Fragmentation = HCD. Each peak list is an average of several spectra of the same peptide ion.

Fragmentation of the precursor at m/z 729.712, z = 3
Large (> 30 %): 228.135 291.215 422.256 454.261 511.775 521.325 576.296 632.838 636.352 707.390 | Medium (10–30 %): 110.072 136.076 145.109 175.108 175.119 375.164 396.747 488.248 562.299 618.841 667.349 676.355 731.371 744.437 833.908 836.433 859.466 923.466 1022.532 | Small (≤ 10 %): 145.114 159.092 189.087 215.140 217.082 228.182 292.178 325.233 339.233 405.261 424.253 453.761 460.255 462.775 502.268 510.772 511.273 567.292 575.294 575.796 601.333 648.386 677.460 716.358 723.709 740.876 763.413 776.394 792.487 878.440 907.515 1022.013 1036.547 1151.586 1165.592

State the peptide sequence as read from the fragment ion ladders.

The precursor m/z of 729.712 at charge 3+ translates to a neutral mass of 2186.114 Da.

y ladder, starting at 19.018 for water plus a proton, read from the C-terminus:
y1 291.215: +272.197 = K(+144.10)
y2 422.256: +131.041 = M
y3 521.325: +99.069 = V
y4 636.352: +115.027 = D
y5 707.390: +71.038 = A
y6 836.433: +129.043 = E
y7 923.466: +87.033 = S
y8 1036.547: +113.081 = L/I
y9 1165.592: +129.045 = E
From the final y ion to the full peptide (MH+): 1021.53 = a stretch that the mass alone does not identify

For the b series, read from the N-terminus and start from a proton (1.007):
b1 292.178: +291.171 = F with the terminal +144.10
b2 405.261: +113.083 = L/I
b3 677.460: +272.199 = K(+144.10)
b4 792.487: +115.027 = D
b5 907.515: +115.028 = D
b6 1022.532: +115.017 = D
b7 1151.586: +129.054 = E

The peptide assignment is (itraq4)-FLK(itraq4)DDDELSEADVMK(itraq4), for which the calculated mass is 2186.114 Da. These steps cannot tell L from I.

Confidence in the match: 0.99
Peak identities: y1 291.215; y2 422.256; y3 521.325; y4 636.352; y5 707.390; y6 836.433; y7 923.466; y8 1036.547; y9 1165.592; b1 292.178; b2 405.261; b3 677.460; b3++ 339.233; b4 792.487; b4++ 396.747; b5 907.515; b5++ 454.261; b6 1022.532; b6++ 511.775; b7 1151.586; b7++ 576.296; b8++ 632.838; b9++ 676.355; b10++ 740.876; b11++ 776.394; b12++ 833.908; b7-H2O++ 567.292; b9-H2O++ 667.349; p-H2O+++ 723.709; SE-CO internal 189.087; SE internal 217.082; intact tag 145.109